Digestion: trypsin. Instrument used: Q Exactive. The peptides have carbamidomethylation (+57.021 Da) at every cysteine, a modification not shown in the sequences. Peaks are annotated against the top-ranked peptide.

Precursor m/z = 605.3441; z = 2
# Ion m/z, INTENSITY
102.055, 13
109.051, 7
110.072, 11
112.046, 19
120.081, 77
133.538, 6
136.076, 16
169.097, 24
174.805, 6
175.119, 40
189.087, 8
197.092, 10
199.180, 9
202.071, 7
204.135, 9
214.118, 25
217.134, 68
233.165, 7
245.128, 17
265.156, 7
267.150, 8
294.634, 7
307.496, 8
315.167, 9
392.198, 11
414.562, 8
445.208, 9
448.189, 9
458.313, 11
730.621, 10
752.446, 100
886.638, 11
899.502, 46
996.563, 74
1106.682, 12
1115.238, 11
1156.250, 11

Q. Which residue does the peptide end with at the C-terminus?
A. That is arginine (R).

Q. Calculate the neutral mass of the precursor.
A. It is 1208.674 Da, since (m/z − 1.00728) × 2 gives that value.

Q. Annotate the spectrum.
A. 120.081 F immonium; 175.119 y1; 197.092 b2-NH3; 214.118 b2; 217.134 internal-PF-CO; 245.128 internal-PF; 392.198 internal-PFF; 458.313 y4; 752.446 y6; 899.502 y7; 996.563 y8

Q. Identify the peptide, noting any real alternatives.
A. VNPFFFAIVR (confidence 0.99)

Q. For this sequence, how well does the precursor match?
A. Theoretical m/z = 605.3426, thus error = +2.5 ppm.